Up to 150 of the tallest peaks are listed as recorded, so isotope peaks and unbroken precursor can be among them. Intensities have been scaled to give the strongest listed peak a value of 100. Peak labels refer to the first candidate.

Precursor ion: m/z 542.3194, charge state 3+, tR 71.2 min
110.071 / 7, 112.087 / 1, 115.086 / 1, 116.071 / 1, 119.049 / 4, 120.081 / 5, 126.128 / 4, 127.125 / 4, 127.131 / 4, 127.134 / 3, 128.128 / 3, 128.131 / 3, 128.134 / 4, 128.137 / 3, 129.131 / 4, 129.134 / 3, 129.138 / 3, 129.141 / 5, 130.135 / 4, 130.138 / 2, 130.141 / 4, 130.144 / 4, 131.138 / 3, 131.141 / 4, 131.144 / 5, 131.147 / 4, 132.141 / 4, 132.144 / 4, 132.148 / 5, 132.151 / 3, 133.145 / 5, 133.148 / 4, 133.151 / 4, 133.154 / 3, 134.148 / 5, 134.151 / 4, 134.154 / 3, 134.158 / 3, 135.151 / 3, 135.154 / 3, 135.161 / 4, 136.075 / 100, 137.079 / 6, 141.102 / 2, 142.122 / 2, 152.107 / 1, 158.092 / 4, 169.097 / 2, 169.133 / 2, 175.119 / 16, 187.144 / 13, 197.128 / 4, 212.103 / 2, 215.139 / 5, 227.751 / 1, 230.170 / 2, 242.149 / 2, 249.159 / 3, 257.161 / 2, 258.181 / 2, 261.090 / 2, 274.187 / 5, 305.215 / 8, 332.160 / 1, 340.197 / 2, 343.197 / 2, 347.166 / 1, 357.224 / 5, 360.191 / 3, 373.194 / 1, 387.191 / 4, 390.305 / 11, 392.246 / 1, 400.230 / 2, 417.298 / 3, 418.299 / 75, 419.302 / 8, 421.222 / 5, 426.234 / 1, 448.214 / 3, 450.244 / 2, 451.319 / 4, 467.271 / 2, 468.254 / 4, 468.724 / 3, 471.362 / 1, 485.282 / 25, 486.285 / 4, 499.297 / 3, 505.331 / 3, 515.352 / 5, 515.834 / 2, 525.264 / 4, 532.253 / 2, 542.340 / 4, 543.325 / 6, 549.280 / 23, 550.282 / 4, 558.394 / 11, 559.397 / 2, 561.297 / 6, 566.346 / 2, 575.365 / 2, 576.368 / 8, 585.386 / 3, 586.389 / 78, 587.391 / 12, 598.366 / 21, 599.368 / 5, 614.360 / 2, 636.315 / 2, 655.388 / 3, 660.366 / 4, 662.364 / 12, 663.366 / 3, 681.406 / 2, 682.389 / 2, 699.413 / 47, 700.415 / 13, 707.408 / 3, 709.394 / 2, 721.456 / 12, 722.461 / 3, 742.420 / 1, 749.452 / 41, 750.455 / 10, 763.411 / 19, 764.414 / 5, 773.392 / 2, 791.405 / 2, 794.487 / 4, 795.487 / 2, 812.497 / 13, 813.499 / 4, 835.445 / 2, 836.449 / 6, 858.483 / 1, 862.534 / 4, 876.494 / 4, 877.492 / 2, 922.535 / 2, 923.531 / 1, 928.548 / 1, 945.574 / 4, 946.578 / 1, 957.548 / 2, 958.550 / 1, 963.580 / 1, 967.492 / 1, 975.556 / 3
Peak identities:
175.119: y(1) +R
274.187: y(2) +V
421.222: y(3) +M(ox)
549.280: y(4) +Q
662.364: y(5) +I
763.411: y(6) +T
876.494: y(7) +L
418.299: b(1) +(tmtpro)-L
515.352: b(2) +P
586.389: b(3) +A
749.452: b(4) +Y
862.534: b(5) +L
963.580: b(6) +T
158.092: y(1)-NH3
257.161: y(2)-NH3
357.224: y(3)-CH4SO
485.282: y(4)-CH4SO
532.253: y(4)-NH3
598.366: y(5)-CH4SO
699.413: y(6)-CH4SO
812.497: y(7)-CH4SO
858.483: y(7)-H2O
975.556: y(8)-CH4SO
945.574: b(6)-H2O
390.305: a(1)
558.394: a(3)
721.456: a(4)
141.102: PA-CO internal
169.097: PA internal
187.144: LT-CO internal
197.128: LT-H2O internal
215.139: LT internal
242.149: IQ internal
332.160: PAY internal
343.197: TIQ internal
112.087: immonium R-NH3
136.075: immonium Y
305.215: cleaved tag
126.128: tag reporter
127.125: tag reporter
127.131: tag reporter
127.134: tag reporter
128.128: tag reporter
128.131: tag reporter
128.134: tag reporter
128.137: tag reporter
129.131: tag reporter
129.134: tag reporter
129.138: tag reporter
129.141: tag reporter
130.135: tag reporter
130.138: tag reporter
130.141: tag reporter
130.144: tag reporter
131.138: tag reporter
131.141: tag reporter
131.144: tag reporter
131.147: tag reporter
132.141: tag reporter
132.144: tag reporter
132.148: tag reporter
132.151: tag reporter
133.145: tag reporter
133.148: tag reporter
133.151: tag reporter
133.154: tag reporter
134.148: tag reporter
134.151: tag reporter
134.154: tag reporter
134.158: tag reporter
135.151: tag reporter
135.154: tag reporter
135.161: tag reporter
137.079: immonium Y isotope
419.302: b(1) isotope
486.285: y(4)-CH4SO isotope
550.282: y(4) isotope
559.397: a(3) isotope
587.391: b(3) isotope
599.368: y(5)-CH4SO isotope
663.366: y(5) isotope
700.415: y(6)-CH4SO isotope
722.461: a(4) isotope
750.455: b(4) isotope
764.414: y(6) isotope
813.499: y(7)-CH4SO isotope
877.492: y(7) isotope
946.578: b(6)-H2O isotope
Leading candidate: (tmtpro)-LPAYLTIQM(ox)VR
Match probability: 99%
Not ruled out: none close
Formula: C68[13C]7H126N16[15N]2O19S | Calculated monoisotopic mass: 1623.9343 Da | Precursor error: +1.3 ppm | Matched intensity: 83% | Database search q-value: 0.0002 | Source protein: Ubiquitin carboxyl-terminal hydrolase 14 (USP14, P54578) | Protein positions: 320-330 | Protein's organism: Homo sapiens

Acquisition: The sample under study is from Homo sapiens. Experimental condition: material: cells. The digestion used trypsin. Which fragmentation method? HCD.